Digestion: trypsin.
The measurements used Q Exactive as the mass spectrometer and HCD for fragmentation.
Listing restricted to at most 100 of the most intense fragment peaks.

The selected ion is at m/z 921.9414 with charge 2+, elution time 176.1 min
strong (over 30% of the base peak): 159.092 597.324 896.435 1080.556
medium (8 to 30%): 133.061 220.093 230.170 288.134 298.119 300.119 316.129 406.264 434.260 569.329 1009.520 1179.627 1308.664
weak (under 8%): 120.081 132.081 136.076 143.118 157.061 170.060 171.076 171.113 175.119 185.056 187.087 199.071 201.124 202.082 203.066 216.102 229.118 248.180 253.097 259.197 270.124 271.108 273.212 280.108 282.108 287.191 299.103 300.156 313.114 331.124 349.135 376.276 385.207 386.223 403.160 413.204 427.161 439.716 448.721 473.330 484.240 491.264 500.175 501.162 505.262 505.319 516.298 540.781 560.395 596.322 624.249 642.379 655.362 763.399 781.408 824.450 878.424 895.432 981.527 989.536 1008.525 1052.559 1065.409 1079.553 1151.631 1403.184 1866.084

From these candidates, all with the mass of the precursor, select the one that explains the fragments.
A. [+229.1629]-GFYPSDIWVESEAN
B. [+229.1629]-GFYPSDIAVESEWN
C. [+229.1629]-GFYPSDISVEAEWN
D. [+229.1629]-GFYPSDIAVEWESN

D. Count of matched b and y ions: 7 for A, 10 for B, 7 for C and 12 for D.

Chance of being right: 99%
Identified fragments: 133.061 -> y1 +N | 220.093 -> y2 +S | 349.135 -> y3 +E | 287.191 -> b1 +[+229.1629]-G | 434.260 -> b2 +F | 597.324 -> b3 +Y | 781.408 -> b5 +PS | 896.435 -> b6 +D | 1009.520 -> b7 +I | 1080.556 -> b8 +A | 1179.627 -> b9 +V | 1308.664 -> b10 +E | 202.082 -> y2-H2O | 203.066 -> y2-NH3 | 331.124 -> y3-H2O | 763.399 -> b5-H2O | 878.424 -> b6-H2O | 259.197 -> a1 | 406.264 -> a2 | 569.329 -> a3 | 981.527 -> a7 | 1052.559 -> a8 | 1151.631 -> a9 | 143.118 -> internal AV-CO | 171.113 -> internal AV | 201.124 -> internal DI-CO | 229.118 -> internal DI | 282.108 -> internal PSD-H2O | 288.134 -> internal EW-CO | 298.119 -> internal EW-H2O | 300.119 -> internal PSD | 300.156 -> internal DIA | 316.129 -> internal EW | 403.160 -> internal WES | 413.204 -> internal PSDI | 484.240 -> internal PSDIA | 120.081 -> F immonium | 136.076 -> Y immonium | 159.092 -> W immonium | 230.170 -> whole tag